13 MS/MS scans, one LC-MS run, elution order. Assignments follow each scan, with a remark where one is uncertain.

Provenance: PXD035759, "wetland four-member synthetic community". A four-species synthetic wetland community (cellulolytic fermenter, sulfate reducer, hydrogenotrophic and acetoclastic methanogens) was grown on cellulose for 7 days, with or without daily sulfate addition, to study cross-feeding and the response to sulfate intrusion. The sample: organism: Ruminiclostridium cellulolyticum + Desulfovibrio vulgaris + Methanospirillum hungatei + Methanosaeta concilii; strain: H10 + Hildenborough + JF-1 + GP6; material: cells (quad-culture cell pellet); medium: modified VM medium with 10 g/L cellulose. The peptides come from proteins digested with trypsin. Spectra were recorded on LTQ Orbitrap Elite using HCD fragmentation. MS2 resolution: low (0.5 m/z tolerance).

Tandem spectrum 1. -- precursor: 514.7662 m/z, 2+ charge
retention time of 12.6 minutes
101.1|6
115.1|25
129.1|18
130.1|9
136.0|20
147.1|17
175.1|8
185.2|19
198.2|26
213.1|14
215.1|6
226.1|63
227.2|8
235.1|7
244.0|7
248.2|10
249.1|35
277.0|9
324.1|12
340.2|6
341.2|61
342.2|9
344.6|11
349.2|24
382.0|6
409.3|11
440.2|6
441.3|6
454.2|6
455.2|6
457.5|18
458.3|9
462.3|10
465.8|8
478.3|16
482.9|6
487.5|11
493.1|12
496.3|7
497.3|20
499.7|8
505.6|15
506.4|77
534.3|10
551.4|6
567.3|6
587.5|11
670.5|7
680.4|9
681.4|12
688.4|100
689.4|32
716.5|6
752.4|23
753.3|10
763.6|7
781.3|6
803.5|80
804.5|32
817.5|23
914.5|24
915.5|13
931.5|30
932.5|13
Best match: PQDPIETTK, probability 99%
Share of listed intensity explained: 53%
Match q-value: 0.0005
What each peak is: 688.4 is y6, 803.5 is y7, 226.1 is b2, 341.2 is b3, 804.5 is y7 13C, 689.4 is y6 13C, 931.5 is y8, 198.2 is a2, 349.2 is y3, 914.5 is y8-NH3, 129.1 is y1-H2O, 147.1 is y1, 478.3 is y4, 932.5 is y8 13C, 915.5 is y8-NH3 13C, 324.1 is b3-NH3, 534.3 is b5-NH3, 248.2 is y2, 680.4 is b6, 670.5 is y6-H2O, 781.3 is b7, 551.4 is b5

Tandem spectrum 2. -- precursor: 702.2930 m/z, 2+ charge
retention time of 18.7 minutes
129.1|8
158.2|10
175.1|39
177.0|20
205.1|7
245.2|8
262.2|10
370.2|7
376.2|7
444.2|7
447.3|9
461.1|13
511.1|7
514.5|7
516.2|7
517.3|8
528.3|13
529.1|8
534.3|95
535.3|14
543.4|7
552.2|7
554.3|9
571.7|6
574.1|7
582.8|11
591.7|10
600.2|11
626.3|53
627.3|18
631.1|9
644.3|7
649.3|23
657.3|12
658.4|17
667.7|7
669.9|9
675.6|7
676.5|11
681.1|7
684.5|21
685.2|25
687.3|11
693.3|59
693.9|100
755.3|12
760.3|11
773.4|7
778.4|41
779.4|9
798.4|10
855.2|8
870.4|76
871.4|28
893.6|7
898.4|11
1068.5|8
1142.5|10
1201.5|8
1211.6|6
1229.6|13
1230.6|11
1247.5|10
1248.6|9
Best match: unassigned

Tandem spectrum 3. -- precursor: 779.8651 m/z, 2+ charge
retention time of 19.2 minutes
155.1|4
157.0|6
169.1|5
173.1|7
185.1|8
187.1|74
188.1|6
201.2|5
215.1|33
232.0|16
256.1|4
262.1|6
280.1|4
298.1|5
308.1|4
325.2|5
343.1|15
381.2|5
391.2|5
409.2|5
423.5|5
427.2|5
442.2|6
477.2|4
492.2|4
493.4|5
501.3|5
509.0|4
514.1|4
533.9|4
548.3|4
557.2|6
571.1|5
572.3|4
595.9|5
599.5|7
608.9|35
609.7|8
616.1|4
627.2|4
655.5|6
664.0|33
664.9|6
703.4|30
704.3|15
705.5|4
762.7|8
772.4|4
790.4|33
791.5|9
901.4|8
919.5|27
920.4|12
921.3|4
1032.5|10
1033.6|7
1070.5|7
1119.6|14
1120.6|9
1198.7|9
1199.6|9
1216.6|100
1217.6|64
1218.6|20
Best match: DVQPSIESPNTEN[Deamidated]K, probability 99%
Share of listed intensity explained: 70%
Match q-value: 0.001
What each peak is: 1216.6 is y11, 187.1 is a2, 1217.6 is y11 13C, 608.9 is y11(2+), 790.4 is y7, 215.1 is b2, 664.0 is y12-H2O(2+), 703.4 is y6, 919.5 is y8, 704.3 is y6 13C, 343.1 is b3, 1119.6 is y10, 920.4 is y8 13C, 1032.5 is y9, 791.5 is y7 13C, 1198.7 is y11-H2O, 1120.6 is y10 13C, 901.4 is y8-H2O, 1033.6 is y9 13C, 262.1 is y2, 325.2 is b3-H2O, 391.2 is y3, 772.4 is y7-H2O, 492.2 is y4

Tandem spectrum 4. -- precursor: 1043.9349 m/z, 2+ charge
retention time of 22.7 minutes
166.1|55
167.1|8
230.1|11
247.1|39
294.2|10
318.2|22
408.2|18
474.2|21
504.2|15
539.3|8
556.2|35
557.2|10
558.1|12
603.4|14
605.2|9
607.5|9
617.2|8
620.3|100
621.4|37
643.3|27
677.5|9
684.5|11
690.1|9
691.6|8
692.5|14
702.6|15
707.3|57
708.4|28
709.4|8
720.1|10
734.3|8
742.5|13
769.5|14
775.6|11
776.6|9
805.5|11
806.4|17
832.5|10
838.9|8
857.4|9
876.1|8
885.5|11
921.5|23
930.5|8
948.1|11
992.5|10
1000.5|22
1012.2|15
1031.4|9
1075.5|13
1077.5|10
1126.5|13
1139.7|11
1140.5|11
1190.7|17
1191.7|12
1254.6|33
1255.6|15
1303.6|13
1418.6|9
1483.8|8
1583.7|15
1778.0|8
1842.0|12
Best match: VM[Oxidation]AGETDIDM[Dioxidation]ADVSPDNMK, probability 60% / VM[Oxidation]AGETDIDMADVSPDNM[Dioxidation]K, probability 25%
Localization is not certain.
What each peak is, taking the likeliest candidate: 247.1 is b2, 1254.6 is y11, 318.2 is b3, 1255.6 is y11 13C, 504.2 is b5, 1583.7 is y14, 692.5 is a7, 684.5 is y12(2+), 805.5 is a8, 885.5 is y16(2+), 1139.7 is y10, 720.1 is b7, 605.2 is b6, 691.6 is y6, 1483.8 is b14, 930.5 is b9-H2O

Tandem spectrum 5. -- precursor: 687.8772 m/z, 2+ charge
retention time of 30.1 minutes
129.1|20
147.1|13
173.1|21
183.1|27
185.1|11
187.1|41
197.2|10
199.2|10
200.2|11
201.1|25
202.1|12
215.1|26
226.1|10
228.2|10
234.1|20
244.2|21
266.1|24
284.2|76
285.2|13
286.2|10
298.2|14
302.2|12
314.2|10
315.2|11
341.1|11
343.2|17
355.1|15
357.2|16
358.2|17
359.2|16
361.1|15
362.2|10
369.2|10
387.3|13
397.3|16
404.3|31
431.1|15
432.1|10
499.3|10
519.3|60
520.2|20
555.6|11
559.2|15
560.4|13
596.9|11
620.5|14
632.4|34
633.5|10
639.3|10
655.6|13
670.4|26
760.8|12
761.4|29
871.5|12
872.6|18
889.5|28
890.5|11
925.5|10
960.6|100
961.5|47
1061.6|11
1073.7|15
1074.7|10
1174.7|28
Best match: VTTIAQEIN[Deamidated]GLSK, probability 99%
Share of listed intensity explained: 54%
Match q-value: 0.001
What each peak is: 960.6 is y9, 284.2 is b3-H2O, 519.3 is y5, 961.5 is y9 13C, 632.4 is y6, 404.3 is y4, 761.4 is y7, 1174.7 is y11, 889.5 is y8, 183.1 is b2-H2O, 201.1 is b2, 173.1 is a2, 129.1 is y1-H2O, 520.2 is y5 13C, 234.1 is y2, 397.3 is b4-H2O, 1073.7 is y10, 387.3 is a4 or y4-NH3, 147.1 is y1, 871.5 is y8-H2O, 302.2 is b3, 890.5 is y8 13C, 633.5 is y6 13C, 1074.7 is y10 13C

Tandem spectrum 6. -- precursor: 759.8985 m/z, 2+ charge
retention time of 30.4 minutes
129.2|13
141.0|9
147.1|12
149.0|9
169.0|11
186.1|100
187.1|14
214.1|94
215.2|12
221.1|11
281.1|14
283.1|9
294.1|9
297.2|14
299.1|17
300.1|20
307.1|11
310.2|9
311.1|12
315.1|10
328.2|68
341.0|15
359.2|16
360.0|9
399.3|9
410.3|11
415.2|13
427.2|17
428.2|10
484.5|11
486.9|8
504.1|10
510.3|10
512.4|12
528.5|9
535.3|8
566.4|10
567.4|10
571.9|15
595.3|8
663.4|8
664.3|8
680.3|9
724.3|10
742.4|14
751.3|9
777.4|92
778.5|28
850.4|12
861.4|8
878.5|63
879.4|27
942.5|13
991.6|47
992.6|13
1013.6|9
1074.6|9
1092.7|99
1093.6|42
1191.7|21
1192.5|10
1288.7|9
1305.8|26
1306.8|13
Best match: NVNVTLTPNGNTFK, probability 99%
Share of listed intensity explained: 73%
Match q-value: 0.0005
What each peak is: 186.1 is a2, 1092.7 is y10, 214.1 is b2, 777.4 is y7, 328.2 is b3, 878.5 is y8, 991.6 is y9, 1093.6 is y10 13C, 778.5 is y7 13C, 879.4 is y8 13C, 1305.8 is y12, 1191.7 is y11, 300.1 is a3, 427.2 is b4, 742.4 is b7, 129.2 is y1-H2O, 1306.8 is y12 13C, 992.6 is y9 13C, 311.1 is b3-NH3, 147.1 is y1, 410.3 is b4-NH3, 566.4 is y5, 510.3 is b5-H2O, 1192.5 is y11 13C, 399.3 is a4, 294.1 is y2, 680.3 is y6, 1288.7 is y12-NH3, 310.2 is b3-H2O, 1074.6 is y10-H2O, 861.4 is y8-NH3, 663.4 is y6-NH3

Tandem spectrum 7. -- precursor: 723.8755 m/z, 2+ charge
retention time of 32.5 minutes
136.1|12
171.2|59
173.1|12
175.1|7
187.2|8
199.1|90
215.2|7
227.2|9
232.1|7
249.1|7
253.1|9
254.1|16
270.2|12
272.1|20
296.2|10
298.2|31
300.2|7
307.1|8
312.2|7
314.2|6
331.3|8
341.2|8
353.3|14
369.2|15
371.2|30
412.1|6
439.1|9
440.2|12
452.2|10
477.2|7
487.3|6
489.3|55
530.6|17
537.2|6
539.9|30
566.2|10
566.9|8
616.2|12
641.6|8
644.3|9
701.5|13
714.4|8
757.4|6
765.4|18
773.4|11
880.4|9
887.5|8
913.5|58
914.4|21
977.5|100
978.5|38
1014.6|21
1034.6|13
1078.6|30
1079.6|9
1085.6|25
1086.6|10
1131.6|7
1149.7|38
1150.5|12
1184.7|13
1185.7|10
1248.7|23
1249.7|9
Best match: VVVATPDMM[Oxidation]GVVGR, probability 60% / VVVATPDM[Oxidation]MGVVGR, probability 40%
Localization is not certain.
What each peak is, taking the likeliest candidate: 977.5 is y9, 199.1 is b2, 171.2 is a2, 489.3 is y9(2+), 978.5 is y9 13C, 1149.7 is y11, 298.2 is b3, 1078.6 is y10, 539.9 is y10(2+), 1248.7 is y12, 765.4 is y7, 369.2 is b4, 270.2 is a3, 1150.5 is y11 13C, 452.2 is b5-H2O, 1079.6 is y10 13C, 1249.7 is y12 13C, 880.4 is y8, 331.3 is y3, 175.1 is y1, 1131.6 is y11-H2O, 232.1 is y2, 215.2 is y2-NH3, 314.2 is y3-NH3, 487.3 is y5

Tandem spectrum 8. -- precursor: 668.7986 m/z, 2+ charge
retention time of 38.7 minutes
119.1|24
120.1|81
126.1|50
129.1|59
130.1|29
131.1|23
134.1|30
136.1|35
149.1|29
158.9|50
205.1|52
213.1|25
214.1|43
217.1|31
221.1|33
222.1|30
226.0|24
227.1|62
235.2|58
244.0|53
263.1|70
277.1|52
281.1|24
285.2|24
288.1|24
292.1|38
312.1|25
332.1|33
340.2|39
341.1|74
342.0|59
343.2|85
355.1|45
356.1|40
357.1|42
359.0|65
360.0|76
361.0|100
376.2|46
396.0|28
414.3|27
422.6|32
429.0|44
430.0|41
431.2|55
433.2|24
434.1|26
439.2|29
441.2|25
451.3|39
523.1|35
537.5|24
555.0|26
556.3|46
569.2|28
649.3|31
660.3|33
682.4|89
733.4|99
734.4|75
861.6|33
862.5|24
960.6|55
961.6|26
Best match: VNEPEITDFSAD, probability 90%
Share of listed intensity explained: 17%
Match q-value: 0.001
What each peak is: 682.4 is b6, 343.2 is b3, 120.1 is F immonium, 205.1 is y2, 214.1 is b2, 292.1 is y3, 134.1 is y1, 439.2 is y4, 569.2 is b5

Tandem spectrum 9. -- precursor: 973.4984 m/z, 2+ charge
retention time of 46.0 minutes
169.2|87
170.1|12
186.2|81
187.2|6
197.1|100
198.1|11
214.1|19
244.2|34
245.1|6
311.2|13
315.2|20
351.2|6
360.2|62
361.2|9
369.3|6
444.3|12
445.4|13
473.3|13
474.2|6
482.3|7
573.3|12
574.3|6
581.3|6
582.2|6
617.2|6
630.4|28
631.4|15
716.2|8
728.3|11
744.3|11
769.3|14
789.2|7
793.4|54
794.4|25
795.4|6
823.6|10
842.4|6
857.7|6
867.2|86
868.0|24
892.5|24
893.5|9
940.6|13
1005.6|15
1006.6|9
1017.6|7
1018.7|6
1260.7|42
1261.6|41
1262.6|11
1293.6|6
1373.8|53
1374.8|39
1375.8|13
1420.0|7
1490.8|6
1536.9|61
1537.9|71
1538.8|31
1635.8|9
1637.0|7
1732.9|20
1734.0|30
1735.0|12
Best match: NVPVYLD[Dehydrated]GTLVYGEEAPK, probability 70% / NVPVYLDGT[Dehydrated]LVYGEEAPK, probability 15%
Localization is not certain.
What each peak is, taking the likeliest candidate: 197.1 is b2-NH3, 867.2 is y16(2+), 186.2 is a2, 1537.9 is y14 13C, 1536.9 is y14, 793.4 is y7, 1373.8 is y13 or b13, 1260.7 is y12, 1261.6 is y12 13C, 244.2 is y2, 630.4 is y6, 794.4 is y7 13C, 892.5 is y8, 315.2 is y3, 1732.9 is y16, 214.1 is b2, 1005.6 is y9, 631.4 is y6 13C, 769.3 is y14(2+), 311.2 is b3, 444.3 is y4, 573.3 is y5 or b5, 893.5 is y8 13C, 1006.6 is y9 13C, 1635.8 is y15, 1637.0 is y15 13C, 582.2 is y11(2+)

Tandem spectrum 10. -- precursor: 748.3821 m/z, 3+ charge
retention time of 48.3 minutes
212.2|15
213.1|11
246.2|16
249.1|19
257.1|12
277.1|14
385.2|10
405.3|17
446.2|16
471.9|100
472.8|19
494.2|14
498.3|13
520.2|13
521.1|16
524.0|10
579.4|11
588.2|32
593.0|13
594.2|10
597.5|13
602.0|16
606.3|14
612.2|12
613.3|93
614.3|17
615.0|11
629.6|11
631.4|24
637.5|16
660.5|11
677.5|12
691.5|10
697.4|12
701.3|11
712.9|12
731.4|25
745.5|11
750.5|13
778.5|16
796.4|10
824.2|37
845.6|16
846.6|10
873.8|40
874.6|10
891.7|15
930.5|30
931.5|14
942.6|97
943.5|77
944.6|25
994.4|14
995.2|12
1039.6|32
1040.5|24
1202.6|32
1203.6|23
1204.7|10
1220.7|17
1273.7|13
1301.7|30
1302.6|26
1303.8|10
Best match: AGQQLVFGTDYVPNATIAEVK with a sodium ion in place of a proton (+21.982 Da); the site is not settled, probability 90%
What each peak is: 471.9 is y9(2+), 942.6 is y9, 873.8 is y16(2+), 824.2 is y15(2+), 1202.6 is b11, 1039.6 is b10, 1301.7 is b12, 1302.6 is b12 13C, 731.4 is y7, 1040.5 is b10 13C, 1203.6 is b11 13C, 446.2 is y4, 246.2 is y2, 602.0 is b11(2+), 845.6 is y8, 593.0 is b11-H2O(2+), 520.2 is b10(2+), 597.5 is b6, 750.5 is y14(2+), 498.3 is b5, 712.9 is y13-H2O(2+), 257.1 is b3, 660.5 is y6, 579.4 is b6-H2O, 385.2 is b4, 846.6 is y8 13C

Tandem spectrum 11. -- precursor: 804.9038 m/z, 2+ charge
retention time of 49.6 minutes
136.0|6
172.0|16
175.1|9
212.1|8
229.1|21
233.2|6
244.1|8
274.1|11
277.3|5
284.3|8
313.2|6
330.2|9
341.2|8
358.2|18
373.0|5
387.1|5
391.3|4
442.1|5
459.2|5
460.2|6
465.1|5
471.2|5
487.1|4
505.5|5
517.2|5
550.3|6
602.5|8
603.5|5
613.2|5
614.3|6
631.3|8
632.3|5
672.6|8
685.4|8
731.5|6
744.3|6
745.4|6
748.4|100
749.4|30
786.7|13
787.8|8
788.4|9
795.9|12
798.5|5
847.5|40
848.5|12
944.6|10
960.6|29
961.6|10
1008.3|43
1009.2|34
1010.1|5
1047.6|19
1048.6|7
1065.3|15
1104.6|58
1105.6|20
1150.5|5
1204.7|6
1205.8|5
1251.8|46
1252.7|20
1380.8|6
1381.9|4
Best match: NGGQ[Deamidated]FGSLVPTFEVR, probability 98%
Share of listed intensity explained: 65%
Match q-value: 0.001
What each peak is: 748.4 is y6, 1104.6 is y10, 1251.8 is y11, 847.5 is y7, 749.4 is y6 13C, 960.6 is y8, 229.1 is b3, 1105.6 is y10 13C, 1252.7 is y11 13C, 1047.6 is y9, 358.2 is b4, 172.0 is b2, 848.5 is y7 13C, 795.9 is precursor-H2O(2+), 274.1 is y2, 961.6 is y8 13C, 175.1 is y1, 330.2 is a4, 341.2 is b4-NH3, 212.1 is b3-NH3, 631.3 is b7-H2O, 1048.6 is y9 13C, 745.4 is b8-NH3, 550.3 is y4, 744.3 is b8-H2O, 1380.8 is y12, 487.1 is b5-H2O, 1381.9 is y12 13C

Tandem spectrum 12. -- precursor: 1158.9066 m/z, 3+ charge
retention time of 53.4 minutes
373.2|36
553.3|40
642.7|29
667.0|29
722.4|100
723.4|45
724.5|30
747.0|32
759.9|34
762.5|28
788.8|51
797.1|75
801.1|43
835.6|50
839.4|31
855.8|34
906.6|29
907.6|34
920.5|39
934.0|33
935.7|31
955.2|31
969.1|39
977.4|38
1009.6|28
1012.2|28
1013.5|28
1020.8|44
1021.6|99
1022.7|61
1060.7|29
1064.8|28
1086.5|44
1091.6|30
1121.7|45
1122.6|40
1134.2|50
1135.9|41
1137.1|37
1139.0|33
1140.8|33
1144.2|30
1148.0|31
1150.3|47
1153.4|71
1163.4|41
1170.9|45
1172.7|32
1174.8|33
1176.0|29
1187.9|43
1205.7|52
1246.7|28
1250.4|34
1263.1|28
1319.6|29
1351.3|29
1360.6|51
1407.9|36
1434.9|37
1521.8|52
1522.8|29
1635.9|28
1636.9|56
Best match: KYLLN[Deamidated]SSTTINTANADMNSDNAIDAIDYALLK, probability 35% / KYLLNSSTTINTAN[Deamidated]ADMNSDNAIDAIDYALLK, probability 20% / KYLLNSSTTINTANADMNSDNAIDAIDYALLK via the M+1 peak, probability 15% / KYLLNSSTTIN[Deamidated]TANADMNSDNAIDAIDYALLK, probability 10%
What each peak is, taking the likeliest candidate: 722.4 is y6, 1021.6 is y9, 1022.7 is y9 13C, 1205.7 is y11, 1521.8 is y14, 835.6 is y7, 1170.9 is b22(2+), 723.4 is y6 13C, 1135.9 is b21(2+), 920.5 is b17(2+), 977.4 is b18(2+) or y18(2+), 1434.9 is b27(2+) or y13, 373.2 is y3, 906.6 is y8, 1319.6 is y12 or b12-H2O, 1060.7 is y20-H2O(2+), 1012.2 is b19-H2O(2+), 1009.6 is b9, 1635.9 is y15

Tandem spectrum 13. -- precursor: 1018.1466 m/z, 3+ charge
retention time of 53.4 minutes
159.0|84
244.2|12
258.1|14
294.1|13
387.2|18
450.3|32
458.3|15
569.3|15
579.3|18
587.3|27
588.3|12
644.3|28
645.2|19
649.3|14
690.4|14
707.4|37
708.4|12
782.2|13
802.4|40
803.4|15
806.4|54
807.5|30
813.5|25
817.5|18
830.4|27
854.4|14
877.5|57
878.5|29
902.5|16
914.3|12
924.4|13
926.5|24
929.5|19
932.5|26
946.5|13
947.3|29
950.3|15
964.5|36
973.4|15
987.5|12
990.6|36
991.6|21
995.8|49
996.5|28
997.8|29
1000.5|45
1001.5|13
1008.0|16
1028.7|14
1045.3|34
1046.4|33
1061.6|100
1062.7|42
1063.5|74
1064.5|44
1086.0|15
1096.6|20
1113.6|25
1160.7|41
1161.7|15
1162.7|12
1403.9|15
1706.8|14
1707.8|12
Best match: IASFDDADEVPAW[Dioxidation]AEGWVALAVQEGVM[Oxidation]K, probability 75% / IASFDDADEVPAWAEGW[Dioxidation]VALAVQEGVM[Oxidation]K, probability 5%
Localization is not certain.
What each peak is, taking the likeliest candidate: 1061.6 is y10, 159.0 is W immonium, 1063.5 is b10, 877.5 is y8, 806.4 is y7, 995.8 is y18(2+), 1064.5 is b10 13C, 1062.7 is y10 13C, 1160.7 is y11, 802.4 is y15(2+), 707.4 is y6, 990.6 is y9, 964.5 is b9, 1045.3 is y19(2+), 450.3 is y4, 807.5 is y7 13C, 878.5 is y8 13C, 947.3 is y17(2+) or b17(2+), 996.5 is b18(2+), 991.6 is y9 13C, 817.5 is b8-H2O, 579.3 is y5, 902.5 is y16-H2O(2+), 1403.9 is y13, 1161.7 is y11 13C, 1706.8 is b16, 649.3 is b6, 690.4 is y6-NH3, 294.1 is y2, 1707.8 is b16 13C, 244.2 is a3, 708.4 is y6 13C